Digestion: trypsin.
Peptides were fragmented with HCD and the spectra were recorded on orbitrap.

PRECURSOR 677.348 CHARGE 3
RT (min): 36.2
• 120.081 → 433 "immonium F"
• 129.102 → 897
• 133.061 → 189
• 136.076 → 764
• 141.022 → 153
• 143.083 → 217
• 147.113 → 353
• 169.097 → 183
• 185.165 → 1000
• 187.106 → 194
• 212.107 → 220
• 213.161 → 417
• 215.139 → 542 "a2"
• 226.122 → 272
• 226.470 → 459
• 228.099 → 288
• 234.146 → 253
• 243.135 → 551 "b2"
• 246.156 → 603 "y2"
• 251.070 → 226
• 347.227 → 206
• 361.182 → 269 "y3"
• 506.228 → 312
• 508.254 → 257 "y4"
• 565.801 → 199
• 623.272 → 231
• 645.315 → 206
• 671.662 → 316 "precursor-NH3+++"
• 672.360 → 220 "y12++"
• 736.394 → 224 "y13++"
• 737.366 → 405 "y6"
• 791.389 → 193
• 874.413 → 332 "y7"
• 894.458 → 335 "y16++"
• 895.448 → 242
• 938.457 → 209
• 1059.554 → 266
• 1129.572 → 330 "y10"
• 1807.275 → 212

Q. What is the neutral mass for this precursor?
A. By the relation M = (m/z − 1.00728) × 3, M is 2029.022 Da.

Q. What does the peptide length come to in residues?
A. Length: 18 residues.

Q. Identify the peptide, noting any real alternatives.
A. IETSQQTLAALHTQFDAR, probability 99%

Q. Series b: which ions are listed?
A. b2.

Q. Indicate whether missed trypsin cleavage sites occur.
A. None present.

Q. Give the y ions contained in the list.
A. y2, y3, y4, y6, y7, y10, y12, y13 and y16.